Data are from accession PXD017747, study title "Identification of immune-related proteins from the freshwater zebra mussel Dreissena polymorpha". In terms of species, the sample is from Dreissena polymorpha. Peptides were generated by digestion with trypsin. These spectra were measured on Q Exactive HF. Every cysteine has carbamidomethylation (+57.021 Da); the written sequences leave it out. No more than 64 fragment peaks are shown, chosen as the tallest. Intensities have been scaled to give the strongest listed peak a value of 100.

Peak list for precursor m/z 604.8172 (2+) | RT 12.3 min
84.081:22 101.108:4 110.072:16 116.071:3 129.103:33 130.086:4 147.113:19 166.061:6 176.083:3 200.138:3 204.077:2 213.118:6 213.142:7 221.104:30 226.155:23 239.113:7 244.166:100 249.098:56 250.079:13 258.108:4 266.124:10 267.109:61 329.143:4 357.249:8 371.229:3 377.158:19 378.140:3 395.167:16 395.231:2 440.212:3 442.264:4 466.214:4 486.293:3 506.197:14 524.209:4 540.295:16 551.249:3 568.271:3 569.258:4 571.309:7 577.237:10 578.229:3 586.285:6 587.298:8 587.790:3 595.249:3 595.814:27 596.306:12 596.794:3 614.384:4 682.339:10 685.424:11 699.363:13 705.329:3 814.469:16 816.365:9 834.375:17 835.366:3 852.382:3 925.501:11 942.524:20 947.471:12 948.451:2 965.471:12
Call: FLCSSKEIPK
Probability correct: 90%
Formula: C54H89N13O16S | Calculated monoisotopic mass: 1207.6271 Da | Bonds covered: 5 of 9 | Residues whose order the peaks leave open: F1-S5
Labelled peaks:
84.081: K-NH3 immonium
101.108: K immonium
129.103: y1-H2O
130.086: y1-NH3
147.113: y1
226.155: y2-H2O
244.166: y2
357.249: y3
371.229: int. KEI
486.293: y4
577.237: b5-H2O
595.249: b5
595.814: precursor-H2O++
596.306: precursor-NH3++
614.384: y5
705.329: b6-H2O
834.375: b7-H2O
835.366: b7-NH3
852.382: b7
947.471: b8-H2O
948.451: b8-NH3
965.471: b8